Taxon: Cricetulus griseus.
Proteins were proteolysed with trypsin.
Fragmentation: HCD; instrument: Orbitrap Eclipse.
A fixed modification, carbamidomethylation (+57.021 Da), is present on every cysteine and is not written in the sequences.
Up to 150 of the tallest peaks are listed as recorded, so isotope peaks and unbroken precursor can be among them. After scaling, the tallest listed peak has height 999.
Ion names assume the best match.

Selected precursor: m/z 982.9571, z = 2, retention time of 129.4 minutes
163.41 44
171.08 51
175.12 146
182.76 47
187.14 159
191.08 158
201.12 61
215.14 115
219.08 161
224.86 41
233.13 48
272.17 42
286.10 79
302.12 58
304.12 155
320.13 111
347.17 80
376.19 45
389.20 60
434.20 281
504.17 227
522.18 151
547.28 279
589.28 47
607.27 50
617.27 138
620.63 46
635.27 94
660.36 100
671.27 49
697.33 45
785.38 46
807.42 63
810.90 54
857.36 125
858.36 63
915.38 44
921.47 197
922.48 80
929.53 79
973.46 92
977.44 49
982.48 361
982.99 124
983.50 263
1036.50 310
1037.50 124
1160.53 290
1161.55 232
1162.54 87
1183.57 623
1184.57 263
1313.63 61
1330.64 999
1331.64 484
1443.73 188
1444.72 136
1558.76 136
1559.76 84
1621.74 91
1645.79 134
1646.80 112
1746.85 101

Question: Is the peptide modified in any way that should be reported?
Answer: No modification to report.

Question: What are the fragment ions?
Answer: 175.12 y1, 191.08 a2, 201.12 internal-IS, 219.08 b2, 286.10 internal-TSD-H2O, 302.12 b3-H2O, 304.12 internal-TSD, 320.13 b3, 347.17 y3, 376.19 internal-DIF, 434.20 y4, 504.17 b5-H2O, 522.18 b5, 547.28 y5, 607.27 a6, 617.27 b6-H2O, 635.27 b6, 660.36 y6, 807.42 y7, 921.47 y8, 922.48 y8 iso1, 1036.50 y9, 1037.50 y9 iso1, 1183.57 y10, 1184.57 y10 iso1, 1313.63 y11-NH3, 1330.64 y11, 1331.64 y11 iso1, 1443.73 y12, 1444.72 y12 iso1, 1558.76 y13, 1559.76 y13 iso1, 1645.79 y14, 1646.80 y14 iso1, 1746.85 y15

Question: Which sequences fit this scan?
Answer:
* SMTSDIFFDNFIISGDR (prob. 99%)

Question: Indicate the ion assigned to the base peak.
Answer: The annotation at m/z 1330.64 is y11, which stands for the last 11 residues (FFDNFIISGDR), charge 1+.

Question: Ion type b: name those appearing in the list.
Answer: b2, b3, b5 and b6.

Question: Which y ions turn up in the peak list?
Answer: y1, y3, y4, y5, y6, y7, y8, y9, y10, y11, y12, y13, y14 and y15.

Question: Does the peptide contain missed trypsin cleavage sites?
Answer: Count: 0.